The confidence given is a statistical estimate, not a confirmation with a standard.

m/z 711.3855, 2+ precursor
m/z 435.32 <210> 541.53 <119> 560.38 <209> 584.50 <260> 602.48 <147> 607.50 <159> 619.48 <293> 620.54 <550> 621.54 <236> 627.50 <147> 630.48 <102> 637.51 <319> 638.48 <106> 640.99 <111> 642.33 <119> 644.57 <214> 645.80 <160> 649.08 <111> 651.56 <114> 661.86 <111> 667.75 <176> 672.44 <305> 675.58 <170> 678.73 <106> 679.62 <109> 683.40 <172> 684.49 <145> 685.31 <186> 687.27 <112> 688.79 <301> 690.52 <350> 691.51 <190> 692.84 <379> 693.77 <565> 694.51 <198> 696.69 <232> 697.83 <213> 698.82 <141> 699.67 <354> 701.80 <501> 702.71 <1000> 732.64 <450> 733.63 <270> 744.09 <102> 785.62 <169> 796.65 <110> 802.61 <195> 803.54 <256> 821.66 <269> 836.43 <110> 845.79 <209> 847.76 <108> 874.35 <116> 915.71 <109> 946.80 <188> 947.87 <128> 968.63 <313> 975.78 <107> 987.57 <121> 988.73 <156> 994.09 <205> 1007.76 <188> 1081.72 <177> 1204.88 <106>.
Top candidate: GAEFATIINSVTAK (fairly confident, 90%)
Modified residues: none
Error: +0.2 ppm
Matched intensity: 29%
Bonds covered: 5 of 13
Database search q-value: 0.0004
Measured neutral mass: 1420.756 Da
Order taken from the database: G1-A5, N9-T12, A13-K14
Ion assignments:
m/z 435.32 <210>(unassigned) 541.53 <119>(unassigned) 560.38 <209>(unassigned) 584.50 <260>(unassigned) 602.48 <147>(y6-NH3) 607.50 <159>(unassigned) 619.48 <293>(y6) 620.54 <550>(unassigned) 621.54 <236>(unassigned) 627.50 <147>(unassigned) 630.48 <102>(unassigned) 637.51 <319>(unassigned) 638.48 <106>(unassigned) 640.99 <111>(unassigned) 642.33 <119>(unassigned) 644.57 <214>(unassigned) 645.80 <160>(unassigned) 649.08 <111>(unassigned) 651.56 <114>(unassigned) 661.86 <111>(unassigned) 667.75 <176>(unassigned) 672.44 <305>(b7-H2O) 675.58 <170>(unassigned) 678.73 <106>(unassigned) 679.62 <109>(unassigned) 683.40 <172>(unassigned) 684.49 <145>(unassigned) 685.31 <186>(unassigned) 687.27 <112>(unassigned) 688.79 <301>(unassigned) 690.52 <350>(b7) 691.51 <190>(b7 M+1) 692.84 <379>(unassigned) 693.77 <565>(unassigned) 694.51 <198>(unassigned) 696.69 <232>(unassigned) 697.83 <213>(unassigned) 698.82 <141>(unassigned) 699.67 <354>(unassigned) 701.80 <501>(unassigned) 702.71 <1000>(precursor-H2O^2) 732.64 <450>(y7) 733.63 <270>(y7 M+1) 744.09 <102>(unassigned) 785.62 <169>(b8-H2O) 796.65 <110>(unassigned) 802.61 <195>(unassigned) 803.54 <256>(b8) 821.66 <269>(unassigned) 836.43 <110>(unassigned) 845.79 <209>(y8) 847.76 <108>(unassigned) 874.35 <116>(unassigned) 915.71 <109>(unassigned) 946.80 <188>(y9) 947.87 <128>(y9 M+1) 968.63 <313>(unassigned) 975.78 <107>(unassigned) 987.57 <121>(unassigned) 988.73 <156>(unassigned) 994.09 <205>(unassigned) 1007.76 <188>(unassigned) 1081.72 <177>(unassigned) 1204.88 <106>(b12).

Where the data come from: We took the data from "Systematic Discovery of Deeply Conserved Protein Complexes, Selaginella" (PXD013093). Sample origin: Selaginella moellendorffii. Experimental condition: run type: fraction series; material: green tissue; extract: native protein extract, size exclusion chromatography; fraction: SEC fraction 03. The protein sample was treated with trypsin for digestion. Instrument = Orbitrap Fusion Lumos. Expect fragment mass errors of up to 0.5 m/z.